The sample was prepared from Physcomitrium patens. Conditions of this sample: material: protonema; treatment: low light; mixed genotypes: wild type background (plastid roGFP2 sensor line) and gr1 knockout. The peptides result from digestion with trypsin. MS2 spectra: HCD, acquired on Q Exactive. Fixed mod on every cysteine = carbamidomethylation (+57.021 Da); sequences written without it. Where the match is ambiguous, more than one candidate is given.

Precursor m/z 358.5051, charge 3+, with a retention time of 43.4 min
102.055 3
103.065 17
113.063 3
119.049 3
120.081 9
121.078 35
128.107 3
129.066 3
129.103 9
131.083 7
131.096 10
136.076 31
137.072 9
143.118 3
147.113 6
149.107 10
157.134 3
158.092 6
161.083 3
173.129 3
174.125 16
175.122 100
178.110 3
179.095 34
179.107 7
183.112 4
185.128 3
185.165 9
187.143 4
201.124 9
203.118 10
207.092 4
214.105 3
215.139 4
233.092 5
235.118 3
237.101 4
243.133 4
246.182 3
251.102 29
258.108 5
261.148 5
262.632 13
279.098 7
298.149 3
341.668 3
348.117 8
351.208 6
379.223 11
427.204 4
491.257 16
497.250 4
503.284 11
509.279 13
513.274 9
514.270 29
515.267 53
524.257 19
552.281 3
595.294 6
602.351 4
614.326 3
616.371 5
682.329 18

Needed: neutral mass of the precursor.
By the relation M = (m/z − 1.00728) × 3, M is 1072.493 Da.

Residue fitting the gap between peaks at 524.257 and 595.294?
The gap comes to 71.037. The residue that fits is alanine (A), residue mass 71.037.

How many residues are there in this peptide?
A total of 9 residues.

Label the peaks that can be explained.
175.12 (y1) | 136.08 (imm Y) | 524.26 (y4) | 682.33 (y6) | 262.63 (y4++) | 201.12 (a2) | 595.29 (y5) | 158.09 (y1-NH3) | 427.20 (y3) | 214.11 (y3++) | 341.67 (y6++) | 298.15 (y5++)

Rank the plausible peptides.
IDYSAPHDR
ID confidence: secure